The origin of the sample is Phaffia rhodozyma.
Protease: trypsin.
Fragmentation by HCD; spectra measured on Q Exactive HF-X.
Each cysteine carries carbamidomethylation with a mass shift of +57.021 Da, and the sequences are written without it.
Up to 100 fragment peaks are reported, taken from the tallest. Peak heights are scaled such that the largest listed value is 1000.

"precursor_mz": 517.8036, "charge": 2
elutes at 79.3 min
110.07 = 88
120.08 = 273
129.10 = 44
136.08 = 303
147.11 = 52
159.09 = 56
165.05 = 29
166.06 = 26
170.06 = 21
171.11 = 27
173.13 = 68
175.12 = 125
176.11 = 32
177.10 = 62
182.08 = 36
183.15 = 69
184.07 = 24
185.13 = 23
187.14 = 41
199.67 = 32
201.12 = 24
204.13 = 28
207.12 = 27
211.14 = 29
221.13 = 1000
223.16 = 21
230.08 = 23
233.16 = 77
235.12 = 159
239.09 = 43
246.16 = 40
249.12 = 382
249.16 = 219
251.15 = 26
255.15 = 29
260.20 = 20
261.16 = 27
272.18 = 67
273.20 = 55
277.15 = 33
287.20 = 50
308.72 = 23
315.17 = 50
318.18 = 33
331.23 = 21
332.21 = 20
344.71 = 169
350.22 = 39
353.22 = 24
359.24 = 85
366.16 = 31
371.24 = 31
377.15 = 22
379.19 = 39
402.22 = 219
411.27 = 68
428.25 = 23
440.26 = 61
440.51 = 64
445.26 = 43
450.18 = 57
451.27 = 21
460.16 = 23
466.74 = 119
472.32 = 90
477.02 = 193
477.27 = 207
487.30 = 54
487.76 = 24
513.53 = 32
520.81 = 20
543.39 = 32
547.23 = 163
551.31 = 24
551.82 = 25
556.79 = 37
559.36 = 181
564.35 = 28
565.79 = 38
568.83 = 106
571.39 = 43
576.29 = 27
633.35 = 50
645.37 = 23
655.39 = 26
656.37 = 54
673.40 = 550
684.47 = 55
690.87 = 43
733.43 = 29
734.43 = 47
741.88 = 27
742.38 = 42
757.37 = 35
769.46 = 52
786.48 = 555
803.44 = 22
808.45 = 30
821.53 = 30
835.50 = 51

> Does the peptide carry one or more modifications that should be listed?
Nope.

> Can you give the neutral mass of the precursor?
1033.593 Da [(m/z − 1.00728) × 2].

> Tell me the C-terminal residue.
R, arginine.

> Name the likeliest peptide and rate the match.
TFINSIIAR
Estimated confidence: almost certain
Lower-ranked matches: -

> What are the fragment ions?
y1: 175.12
y2: 246.16
y3: 359.24
y4: 472.32
y5: 559.36
y6: 673.40
y7: 786.48
b2: 249.12
y6-18: 655.39
y6-17: 656.37
y7-17: 769.46
a2: 221.13
SI-28 internal: 173.13
IA internal: 185.13
SI internal: 201.12
FI-28 internal: 233.16
FI internal: 261.16
INS internal: 315.17
INSI internal: 428.25
immonium F: 120.08

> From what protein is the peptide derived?
HMG-box transcription factor (A0A0F7SR21), residues 698 to 706.

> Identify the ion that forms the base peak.
At m/z 221.13 the ion is a2, which denotes the first 2 residues (TF), charge 1+, minus CO.